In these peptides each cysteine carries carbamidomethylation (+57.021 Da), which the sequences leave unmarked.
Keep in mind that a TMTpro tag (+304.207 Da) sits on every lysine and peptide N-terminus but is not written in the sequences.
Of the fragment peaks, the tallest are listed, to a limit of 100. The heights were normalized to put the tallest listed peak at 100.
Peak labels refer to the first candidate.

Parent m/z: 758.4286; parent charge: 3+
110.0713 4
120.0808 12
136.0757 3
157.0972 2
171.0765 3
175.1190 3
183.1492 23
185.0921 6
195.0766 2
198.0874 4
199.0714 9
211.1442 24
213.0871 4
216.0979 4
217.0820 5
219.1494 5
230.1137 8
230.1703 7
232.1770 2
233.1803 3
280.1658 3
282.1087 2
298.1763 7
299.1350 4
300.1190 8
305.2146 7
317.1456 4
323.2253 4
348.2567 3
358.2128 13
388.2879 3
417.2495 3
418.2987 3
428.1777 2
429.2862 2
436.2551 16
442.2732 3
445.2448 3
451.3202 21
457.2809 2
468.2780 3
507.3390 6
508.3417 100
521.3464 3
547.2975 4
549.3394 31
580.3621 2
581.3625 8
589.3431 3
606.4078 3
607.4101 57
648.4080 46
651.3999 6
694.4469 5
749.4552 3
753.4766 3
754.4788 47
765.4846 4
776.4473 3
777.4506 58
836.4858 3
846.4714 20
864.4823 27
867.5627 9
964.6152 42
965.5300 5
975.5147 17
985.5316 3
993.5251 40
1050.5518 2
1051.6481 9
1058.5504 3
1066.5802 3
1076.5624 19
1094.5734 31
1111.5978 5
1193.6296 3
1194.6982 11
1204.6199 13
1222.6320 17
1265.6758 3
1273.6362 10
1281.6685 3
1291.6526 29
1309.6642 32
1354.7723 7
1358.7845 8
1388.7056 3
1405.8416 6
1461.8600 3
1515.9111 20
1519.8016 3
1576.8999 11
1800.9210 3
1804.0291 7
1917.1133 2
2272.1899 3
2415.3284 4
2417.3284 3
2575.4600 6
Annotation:
* 508.3417 = y2
* 777.4506 = b4
* 607.4101 = y3
* 754.4788 = y4
* 648.4080 = b3
* 964.6152 = y6
* 993.5251 = b6
* 1309.6642 = b9
* 1094.5734 = b7
* 549.3394 = b2
* 1291.6526 = b9-H2O
* 864.4823 = b5
* 211.1442 = int PL
* 183.1492 = int PL-CO
* 451.3202 = y1
* 846.4714 = b5-H2O
* 1076.5624 = b7-H2O
* 1222.6320 = b8
* 975.5147 = b6-H2O
* 436.2551 = b1
* 1204.6199 = b8-H2O
* 358.2128 = int PLF
* 120.0808 = Imm-F
* 867.5627 = y5
* 1051.6481 = y7
* 199.0714 = int ES-H2O
* 230.1137 = int TQ
* 305.2146 = tag ion
* 298.1763 = int SPL
* 185.0921 = int SP
* 965.5300 = a6
* 217.0820 = int ES
* 198.0874 = int QS-H2O
* 216.0979 = int QS
* 317.1456 = int TQS
* 299.1350 = int TQS-H2O
* 749.4552 = a4
* 1519.8016 = b11
* 1281.6685 = a9
* 1388.7056 = b10-H2O
* 445.2448 = int SPLF
* 836.4858 = a5
* 521.3464 = a2
* 1066.5802 = a7
* 280.1658 = int SPL-H2O
* 417.2495 = int LFVG
* 157.0972 = int VG
* 457.2809 = int PLFV
Candidates, best first:
1. MIVESETQSPLFVGK 99%
Theoretical neutral mass: 2272.2634 Da; Precursor error: +0.3 ppm; Intensity explained: 78%; Backbone bonds with an ion: 14 of 14; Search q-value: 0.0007; From protein: Alpha-1-antiproteinase (Serpina1, P17475); Measured neutral mass: 2272.264 Da; Specificity: one end was not made by the enzyme

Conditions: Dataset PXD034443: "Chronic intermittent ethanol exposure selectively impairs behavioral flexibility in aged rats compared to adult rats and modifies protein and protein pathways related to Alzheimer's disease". Organism: Rattus norvegicus. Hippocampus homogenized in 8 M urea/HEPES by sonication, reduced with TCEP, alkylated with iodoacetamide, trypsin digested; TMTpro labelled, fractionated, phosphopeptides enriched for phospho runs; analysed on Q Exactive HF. Experimental condition: material: hippocampus; time: aged (70 weeks old at start); tmt mix: ethanol gavage and water gavage rats; fraction: 7. Proteins were cut into peptides with trypsin. The instrument in this experiment was Q Exactive HF.